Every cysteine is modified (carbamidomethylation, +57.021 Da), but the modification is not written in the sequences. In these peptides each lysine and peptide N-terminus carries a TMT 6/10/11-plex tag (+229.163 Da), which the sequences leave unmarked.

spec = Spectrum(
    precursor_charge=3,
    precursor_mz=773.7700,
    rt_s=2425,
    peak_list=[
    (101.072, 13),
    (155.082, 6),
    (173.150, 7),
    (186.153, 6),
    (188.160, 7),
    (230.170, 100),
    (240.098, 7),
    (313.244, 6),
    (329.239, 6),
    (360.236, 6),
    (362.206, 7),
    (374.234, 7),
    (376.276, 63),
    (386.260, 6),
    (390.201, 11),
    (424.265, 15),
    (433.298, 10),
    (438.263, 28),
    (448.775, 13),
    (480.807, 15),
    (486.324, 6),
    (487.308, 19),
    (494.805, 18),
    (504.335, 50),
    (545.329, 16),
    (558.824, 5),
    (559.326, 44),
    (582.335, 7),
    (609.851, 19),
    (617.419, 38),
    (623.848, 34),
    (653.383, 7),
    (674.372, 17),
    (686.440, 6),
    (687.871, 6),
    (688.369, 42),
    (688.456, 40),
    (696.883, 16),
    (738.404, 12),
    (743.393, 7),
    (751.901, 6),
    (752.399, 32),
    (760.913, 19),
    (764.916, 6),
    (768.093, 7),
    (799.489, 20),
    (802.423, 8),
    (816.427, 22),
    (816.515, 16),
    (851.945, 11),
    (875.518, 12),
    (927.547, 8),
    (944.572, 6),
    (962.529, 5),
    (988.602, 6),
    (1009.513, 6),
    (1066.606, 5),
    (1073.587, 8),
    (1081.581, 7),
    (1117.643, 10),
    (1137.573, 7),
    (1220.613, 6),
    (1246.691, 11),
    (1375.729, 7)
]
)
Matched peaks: 230.170 intact tag, 376.276 y(1), 504.335 y(2), 559.326 b(5)^2, 688.369 b(7)^2, 688.456 y(4), 617.419 y(3), 623.848 b(6)^2, 752.399 b(8)^2, 438.263 b(3)^2, 816.427 b(9)^2, 799.489 y(5)-17, 487.308 y(2)-17, 494.805 b(4)^2, 816.515 y(5), 101.072 Q immonium, 875.518 b(3), 390.201 b(1), 1246.691 b(6), 851.945 b(10)^2, 1117.643 b(5), 927.547 y(6)-17, 768.093 parent-17^3, 362.206 a(1), 743.393 b(8)-18^2, 1375.729 b(7), 374.234 b(2)^2, 988.602 b(4), 486.324 y(2)-18, 944.572 y(6)
Hits: {"CKQLEEEQQALQK": 0.99}
Mods: only the fixed ones; Calculated monoisotopic mass: 2318.2873 Da; Error: +0.4 ppm; Explained intensity: 70%; Backbone bonds with an ion: 12 of 12; Precursor neutral mass: 2318.288 Da

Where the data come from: Sample source (organism): Mus musculus. Sample conditions: material: skeletal muscle. The protease here was trypsin. The instrument in this experiment was Q Exactive HF.